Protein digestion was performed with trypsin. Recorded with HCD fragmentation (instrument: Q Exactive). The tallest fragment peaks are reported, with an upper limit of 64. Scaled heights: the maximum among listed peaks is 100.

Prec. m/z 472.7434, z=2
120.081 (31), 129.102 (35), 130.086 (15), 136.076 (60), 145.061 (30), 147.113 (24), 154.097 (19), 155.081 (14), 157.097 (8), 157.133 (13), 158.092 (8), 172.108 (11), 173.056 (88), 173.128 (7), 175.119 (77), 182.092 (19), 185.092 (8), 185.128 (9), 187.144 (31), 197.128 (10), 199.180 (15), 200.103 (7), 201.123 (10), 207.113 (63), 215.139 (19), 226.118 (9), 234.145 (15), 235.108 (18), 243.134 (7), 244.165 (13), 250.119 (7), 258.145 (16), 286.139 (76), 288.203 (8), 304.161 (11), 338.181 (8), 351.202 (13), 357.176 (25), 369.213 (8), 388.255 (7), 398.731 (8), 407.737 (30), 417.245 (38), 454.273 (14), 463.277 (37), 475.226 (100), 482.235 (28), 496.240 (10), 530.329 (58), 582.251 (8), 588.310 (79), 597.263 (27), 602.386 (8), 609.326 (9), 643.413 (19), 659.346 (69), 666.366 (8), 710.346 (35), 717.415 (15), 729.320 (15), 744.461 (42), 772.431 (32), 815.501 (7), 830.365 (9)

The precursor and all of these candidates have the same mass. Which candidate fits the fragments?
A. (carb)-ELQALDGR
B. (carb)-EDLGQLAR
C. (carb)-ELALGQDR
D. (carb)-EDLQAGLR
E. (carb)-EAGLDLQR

Pick C, (carb)-ELALGQDR. Count of matched b and y ions: 5 for A, 3 for B, 8 for C, 4 for D and 4 for E.

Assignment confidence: probable
Fragment annotation: {"a1": 145.061, "y1-NH3": 158.092, "b1": 173.056, "y1": 175.119, "a2": 258.145, "b2": 286.139, "b3": 357.176, "y4": 475.226, "y5": 588.310, "y6": 659.346, "y7": 772.431}